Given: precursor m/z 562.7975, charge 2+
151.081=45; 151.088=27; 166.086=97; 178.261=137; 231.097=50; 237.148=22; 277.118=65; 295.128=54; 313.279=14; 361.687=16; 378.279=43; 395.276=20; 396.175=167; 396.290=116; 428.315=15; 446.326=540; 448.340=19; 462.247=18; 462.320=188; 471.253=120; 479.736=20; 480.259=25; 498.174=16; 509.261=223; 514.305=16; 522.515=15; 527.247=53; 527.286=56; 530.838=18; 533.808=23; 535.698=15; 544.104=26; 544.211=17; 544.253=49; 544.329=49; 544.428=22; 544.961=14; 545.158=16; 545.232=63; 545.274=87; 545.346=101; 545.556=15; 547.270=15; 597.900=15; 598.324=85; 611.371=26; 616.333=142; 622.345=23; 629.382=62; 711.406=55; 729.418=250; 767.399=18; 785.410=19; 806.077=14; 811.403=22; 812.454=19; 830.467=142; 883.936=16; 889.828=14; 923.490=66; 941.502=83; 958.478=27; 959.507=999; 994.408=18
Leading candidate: EPIYIITEF
Confidence: near certain, 99%
Precursor mass error: +0.3 ppm; Matched intensity: 51%; Bond coverage: 6 of 8; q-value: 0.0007; From protein: Tyrosine-protein kinase HCK (HCK, P08631); Residues: 327-335; Measured neutral mass: 1123.580 Da; Order taken from the database: E1-I3
Peak assignments: 166.086 y1 +F | 295.128 y2 +E | 396.175 y3 +T | 509.261 y4 +I | 622.345 y5 +I | 785.410 y6 +Y | 616.333 b5 | 729.418 b6 +I | 830.467 b7 +T | 959.507 b8 +E | 277.118 y2-H2O | 767.399 y6-H2O | 598.324 b5-H2O | 711.406 b6-H2O | 812.454 b7-H2O | 941.502 b8-H2O | 231.097 int(TE)

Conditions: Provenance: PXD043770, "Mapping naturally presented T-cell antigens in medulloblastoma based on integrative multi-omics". Taxon: Homo sapiens. Conditions of this sample: material: brain tumor tissue; clinical group: medulloblastoma; extract: HLA class I immunoprecipitation (W6/32). Protease treatment was omitted before the peptides were measured. Spectra were recorded on Orbitrap Fusion Lumos using CID fragmentation.